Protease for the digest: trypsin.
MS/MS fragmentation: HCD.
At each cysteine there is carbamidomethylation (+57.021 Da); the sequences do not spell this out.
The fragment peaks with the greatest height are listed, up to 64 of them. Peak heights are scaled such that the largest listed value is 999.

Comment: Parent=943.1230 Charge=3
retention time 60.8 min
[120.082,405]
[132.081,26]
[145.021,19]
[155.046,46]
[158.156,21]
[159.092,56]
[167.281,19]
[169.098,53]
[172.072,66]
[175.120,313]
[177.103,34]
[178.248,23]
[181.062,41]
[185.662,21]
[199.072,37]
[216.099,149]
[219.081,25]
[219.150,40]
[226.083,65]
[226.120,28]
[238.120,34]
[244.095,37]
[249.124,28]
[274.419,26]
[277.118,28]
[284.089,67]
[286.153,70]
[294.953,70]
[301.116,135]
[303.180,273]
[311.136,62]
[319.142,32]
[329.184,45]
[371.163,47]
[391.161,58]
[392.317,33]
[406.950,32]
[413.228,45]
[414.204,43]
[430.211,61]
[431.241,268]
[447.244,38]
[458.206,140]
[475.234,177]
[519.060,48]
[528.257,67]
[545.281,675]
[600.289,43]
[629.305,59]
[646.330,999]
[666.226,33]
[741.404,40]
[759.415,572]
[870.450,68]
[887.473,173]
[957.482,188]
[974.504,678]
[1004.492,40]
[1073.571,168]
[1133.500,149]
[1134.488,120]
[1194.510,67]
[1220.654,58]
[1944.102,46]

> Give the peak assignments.
y1 = 175.120; y2 = 303.180; y3 = 431.241; y4 = 545.281; y5 = 646.330; y6 = 759.415; y7 = 887.473; y8 = 974.504; y9 = 1073.571; y10 = 1220.654; b5 = 475.234; y3-H2O = 413.228; y4-NH3 = 528.257; y5-NH3 = 629.305; y6-H2O = 741.404; y7-NH3 = 870.450; y8-NH3 = 957.482; b3-H2O = 286.153; b5-NH3 = 458.206; int(GN) = 172.072; int(SQ) = 216.099; int(NE-H2O) = 226.083; int(NE) = 244.095; int(EF-CO) = 249.124; int(EF) = 277.118; int(GNE) = 301.116; int(FGN) = 319.142; int(SQL) = 329.184; int(NEF) = 391.161; F immonium = 120.082; W immonium = 159.092

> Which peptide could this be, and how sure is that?
VGFGNPSGEYWLGNEFVSQLTNQQR
Probability: 0.99
Other candidates: nothing close